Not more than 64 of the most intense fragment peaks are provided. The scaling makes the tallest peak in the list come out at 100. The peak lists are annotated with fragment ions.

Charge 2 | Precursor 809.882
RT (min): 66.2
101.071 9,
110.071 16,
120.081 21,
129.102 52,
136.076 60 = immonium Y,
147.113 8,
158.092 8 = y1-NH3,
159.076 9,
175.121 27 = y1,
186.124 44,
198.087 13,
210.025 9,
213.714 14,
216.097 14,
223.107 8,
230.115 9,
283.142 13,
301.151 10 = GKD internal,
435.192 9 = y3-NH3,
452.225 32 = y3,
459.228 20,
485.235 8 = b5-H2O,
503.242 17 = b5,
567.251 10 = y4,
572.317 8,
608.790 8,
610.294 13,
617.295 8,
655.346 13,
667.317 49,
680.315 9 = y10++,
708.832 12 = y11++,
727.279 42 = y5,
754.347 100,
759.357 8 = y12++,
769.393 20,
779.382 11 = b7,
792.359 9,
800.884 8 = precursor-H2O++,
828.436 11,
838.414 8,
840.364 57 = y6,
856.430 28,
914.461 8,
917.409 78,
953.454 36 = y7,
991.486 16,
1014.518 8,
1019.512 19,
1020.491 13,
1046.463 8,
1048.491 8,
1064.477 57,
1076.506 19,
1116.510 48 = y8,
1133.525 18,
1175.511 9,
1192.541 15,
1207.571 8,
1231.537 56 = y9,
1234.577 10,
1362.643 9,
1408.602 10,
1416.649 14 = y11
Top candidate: TTGKDYLLC[Carbamidomethyl]DYNR [secure]
Modifications: carbamidomethylation on C9
Chemical formula: C69H107N19O24S
Share of listed intensity explained: 36%
Backbone bonds with an ion: 11 of 12
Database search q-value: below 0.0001
Observed mass: 1617.749 Da

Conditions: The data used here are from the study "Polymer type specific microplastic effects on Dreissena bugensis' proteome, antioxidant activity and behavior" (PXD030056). Sample source (organism): Dreissena rostriformis bugensis. Sample details: material: digestive gland. Protease for the digest: trypsin. Measurements were performed with Q Exactive HF-X as the instrument.